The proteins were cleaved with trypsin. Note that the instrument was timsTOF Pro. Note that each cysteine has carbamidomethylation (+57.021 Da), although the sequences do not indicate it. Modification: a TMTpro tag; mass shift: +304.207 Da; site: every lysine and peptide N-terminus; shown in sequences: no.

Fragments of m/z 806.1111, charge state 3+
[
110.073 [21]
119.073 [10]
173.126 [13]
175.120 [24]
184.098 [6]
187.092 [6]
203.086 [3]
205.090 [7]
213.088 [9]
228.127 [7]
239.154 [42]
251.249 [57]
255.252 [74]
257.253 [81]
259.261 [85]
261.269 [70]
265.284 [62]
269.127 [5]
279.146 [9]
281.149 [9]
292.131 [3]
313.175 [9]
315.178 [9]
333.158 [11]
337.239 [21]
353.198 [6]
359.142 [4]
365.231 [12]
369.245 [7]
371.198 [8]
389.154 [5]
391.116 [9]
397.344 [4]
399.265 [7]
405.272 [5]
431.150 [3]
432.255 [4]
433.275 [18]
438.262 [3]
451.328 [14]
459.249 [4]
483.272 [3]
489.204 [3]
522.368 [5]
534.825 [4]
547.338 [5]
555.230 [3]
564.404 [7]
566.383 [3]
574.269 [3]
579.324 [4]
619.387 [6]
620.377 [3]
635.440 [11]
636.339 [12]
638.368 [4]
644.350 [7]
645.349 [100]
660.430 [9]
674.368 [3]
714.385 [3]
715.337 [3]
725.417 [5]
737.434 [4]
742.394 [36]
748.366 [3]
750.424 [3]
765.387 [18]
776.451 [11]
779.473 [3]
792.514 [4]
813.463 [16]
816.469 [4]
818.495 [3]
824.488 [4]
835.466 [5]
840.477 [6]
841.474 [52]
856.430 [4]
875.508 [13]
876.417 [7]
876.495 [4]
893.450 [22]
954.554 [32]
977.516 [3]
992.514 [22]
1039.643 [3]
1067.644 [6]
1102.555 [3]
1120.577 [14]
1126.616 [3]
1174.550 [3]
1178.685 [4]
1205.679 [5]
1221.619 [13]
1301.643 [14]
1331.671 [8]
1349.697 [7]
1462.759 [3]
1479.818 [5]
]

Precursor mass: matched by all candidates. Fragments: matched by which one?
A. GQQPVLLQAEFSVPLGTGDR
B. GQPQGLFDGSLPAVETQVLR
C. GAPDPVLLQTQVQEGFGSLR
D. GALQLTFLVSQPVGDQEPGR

C

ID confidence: 0.99
Interpreted peaks: 175.120 -> y1, 432.255 -> y4, 579.324 -> y5, 636.339 -> y6, 765.387 -> y7, 893.450 -> y8, 992.514 -> y9, 1120.577 -> y10, 1221.619 -> y11, 1349.697 -> y12, 1462.759 -> y13, 433.275 -> b2, 645.349 -> b4, 742.394 -> b5, 841.474 -> b6, 954.554 -> b7, 1067.644 -> b8, 748.366 -> y7-NH3, 876.417 -> y8-NH3, 1102.555 -> y10-H2O, 1331.671 -> y12-H2O, 1178.685 -> b9-NH3, 405.272 -> a2, 1039.643 -> a8, 292.131 -> internal-FGS